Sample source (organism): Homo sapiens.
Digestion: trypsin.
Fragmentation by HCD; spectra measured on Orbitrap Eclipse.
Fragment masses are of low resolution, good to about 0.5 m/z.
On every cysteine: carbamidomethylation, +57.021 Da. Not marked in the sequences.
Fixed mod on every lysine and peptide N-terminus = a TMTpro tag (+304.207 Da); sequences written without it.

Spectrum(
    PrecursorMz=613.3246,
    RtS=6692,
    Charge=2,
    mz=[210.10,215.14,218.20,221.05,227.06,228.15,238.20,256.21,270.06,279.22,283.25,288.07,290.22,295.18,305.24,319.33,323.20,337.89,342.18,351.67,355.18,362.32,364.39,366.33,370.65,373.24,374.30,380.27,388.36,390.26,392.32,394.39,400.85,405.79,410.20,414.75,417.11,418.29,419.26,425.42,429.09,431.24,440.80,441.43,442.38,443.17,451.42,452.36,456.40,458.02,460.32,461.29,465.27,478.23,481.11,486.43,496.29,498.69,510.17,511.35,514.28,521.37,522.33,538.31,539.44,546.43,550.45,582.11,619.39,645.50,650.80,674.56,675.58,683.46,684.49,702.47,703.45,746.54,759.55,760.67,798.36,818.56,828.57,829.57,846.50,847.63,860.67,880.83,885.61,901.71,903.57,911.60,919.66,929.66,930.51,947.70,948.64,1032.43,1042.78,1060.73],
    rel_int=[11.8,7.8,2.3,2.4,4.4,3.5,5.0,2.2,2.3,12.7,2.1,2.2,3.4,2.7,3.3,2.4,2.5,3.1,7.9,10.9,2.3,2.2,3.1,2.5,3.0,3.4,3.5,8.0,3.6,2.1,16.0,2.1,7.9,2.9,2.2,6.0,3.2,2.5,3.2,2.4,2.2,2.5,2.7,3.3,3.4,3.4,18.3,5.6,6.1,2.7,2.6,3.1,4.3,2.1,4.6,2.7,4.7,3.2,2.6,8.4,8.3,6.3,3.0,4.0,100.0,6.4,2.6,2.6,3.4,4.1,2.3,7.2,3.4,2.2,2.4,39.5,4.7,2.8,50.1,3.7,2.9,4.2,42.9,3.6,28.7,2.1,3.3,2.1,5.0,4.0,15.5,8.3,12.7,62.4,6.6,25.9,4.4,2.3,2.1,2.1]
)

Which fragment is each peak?
279.22 = y2 +LF | 380.27 = y3 +T | 392.32 = b1 +S | 539.44 = b2 +F | 702.47 = b3 +Y | 759.55 = b4 +G | 846.50 = b5 +S | 947.70 = b6 +T | 1060.73 = b7 +L | 362.32 = y3-H2O | 521.37 = b2-H2O | 684.49 = b3-H2O | 828.57 = b5-H2O | 364.39 = a1 | 511.35 = a2 | 703.45 = b3 iso1 | 760.67 = b4 iso1 | 829.57 = b5-H2O iso1 | 847.63 = b5 iso1 | 948.64 = b6 iso1

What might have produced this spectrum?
{"SFYGSTLF": "99%"}

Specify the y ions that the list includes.
y2 and y3.